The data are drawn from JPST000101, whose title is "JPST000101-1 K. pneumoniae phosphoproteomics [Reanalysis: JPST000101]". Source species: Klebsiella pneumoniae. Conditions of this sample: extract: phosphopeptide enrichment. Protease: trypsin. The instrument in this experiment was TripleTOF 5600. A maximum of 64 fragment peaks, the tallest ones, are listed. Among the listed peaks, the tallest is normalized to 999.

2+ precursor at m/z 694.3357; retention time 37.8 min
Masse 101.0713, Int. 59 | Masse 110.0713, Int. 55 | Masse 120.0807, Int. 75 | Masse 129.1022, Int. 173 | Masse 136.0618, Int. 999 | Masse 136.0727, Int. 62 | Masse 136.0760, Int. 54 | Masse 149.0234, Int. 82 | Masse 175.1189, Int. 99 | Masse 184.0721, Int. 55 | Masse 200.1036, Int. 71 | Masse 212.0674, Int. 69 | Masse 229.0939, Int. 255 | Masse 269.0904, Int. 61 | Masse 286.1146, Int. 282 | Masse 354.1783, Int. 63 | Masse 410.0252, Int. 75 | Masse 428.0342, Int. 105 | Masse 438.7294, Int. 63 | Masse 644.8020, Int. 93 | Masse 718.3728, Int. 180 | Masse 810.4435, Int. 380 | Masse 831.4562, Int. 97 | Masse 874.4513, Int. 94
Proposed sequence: NNGIDPQVM(ox)VER [highly likely]
Calculated monoisotopic mass: 1386.6562 Da; Error: +0.5 ppm; Explained intensity: 36%; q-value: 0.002; Protein match: Leucine--tRNA ligase (leuS, A6T6A3); Precursor neutral mass: 1386.657 Da; Order not fixed by the main ion series: I4-D5, P6-E11
Peak labels: y7-CH4SO (810.4435); b3 (286.1146); b2 (229.0939); y1 (175.1189); y7 (874.4513); b2-NH3 (212.0674); b3-NH3 (269.0904); imm Q (101.0713)